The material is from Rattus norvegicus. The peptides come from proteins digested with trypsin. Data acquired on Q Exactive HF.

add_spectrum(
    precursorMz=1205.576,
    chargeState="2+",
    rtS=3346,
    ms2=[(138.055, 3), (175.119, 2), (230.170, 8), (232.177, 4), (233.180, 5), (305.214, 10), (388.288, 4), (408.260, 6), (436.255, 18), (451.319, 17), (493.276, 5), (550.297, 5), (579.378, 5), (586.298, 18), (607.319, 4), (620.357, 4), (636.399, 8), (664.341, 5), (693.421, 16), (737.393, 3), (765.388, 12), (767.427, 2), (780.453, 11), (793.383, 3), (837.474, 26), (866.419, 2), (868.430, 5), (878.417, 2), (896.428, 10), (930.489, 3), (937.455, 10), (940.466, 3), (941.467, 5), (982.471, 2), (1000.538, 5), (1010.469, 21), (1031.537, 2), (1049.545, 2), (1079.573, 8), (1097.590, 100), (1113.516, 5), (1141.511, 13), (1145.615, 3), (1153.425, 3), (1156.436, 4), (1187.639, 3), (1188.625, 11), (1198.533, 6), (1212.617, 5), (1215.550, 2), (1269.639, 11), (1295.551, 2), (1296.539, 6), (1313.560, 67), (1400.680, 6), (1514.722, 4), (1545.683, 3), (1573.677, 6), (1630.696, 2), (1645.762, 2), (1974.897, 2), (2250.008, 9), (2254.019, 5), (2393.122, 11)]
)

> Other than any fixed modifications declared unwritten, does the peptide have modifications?
Yes - a TMTpro tag on the N-terminus and a TMTpro tag on K19.

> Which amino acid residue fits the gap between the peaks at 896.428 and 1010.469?
gap=114.041; residue=asparagine (N); residue mass=114.043

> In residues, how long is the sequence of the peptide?
19 residues in total.

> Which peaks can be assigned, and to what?
m/z 451.319: y1
m/z 579.378: y2
m/z 636.399: y3
m/z 693.421: y4
m/z 780.453: y5
m/z 837.474: y6
m/z 1000.538: y7
m/z 1097.590: y8
m/z 1212.617: y9
m/z 1269.639: y10
m/z 1400.680: y11
m/z 1514.722: y12
m/z 1645.762: y13
m/z 1974.897: y18
m/z 436.255: b1
m/z 493.276: b2
m/z 550.297: b3
m/z 607.319: b4
m/z 664.341: b5
m/z 765.388: b6
m/z 896.428: b7
m/z 1010.469: b8
m/z 1141.511: b9
m/z 1198.533: b10
m/z 1313.560: b11
m/z 1573.677: b13
m/z 1630.696: b14
m/z 1079.573: y8-H2O
m/z 878.417: b7-H2O
m/z 1295.551: b11-H2O
m/z 1296.539: b11-NH3
m/z 408.260: a1
m/z 737.393: a6
m/z 868.430: a7
m/z 982.471: a8
m/z 1113.516: a9
m/z 1545.683: a13
m/z 305.214: intact tag

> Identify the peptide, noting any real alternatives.
(+304.21)-MGGGGTMNMGDPYGSGGQK(+304.21) 99%

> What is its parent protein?
Splicing factor proline and glutamine rich (Sfpq, A0ABZ3NND6), residues 625 to 643.

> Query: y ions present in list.
y1, y2, y3, y4, y5, y6, y7, y8, y9, y10, y11, y12, y13 and y18.

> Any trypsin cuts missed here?
Count: 0.

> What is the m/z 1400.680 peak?
That peak, m/z 1400.680, is y11: the last 11 residues (MGDPYGSGGQK), charge 1+.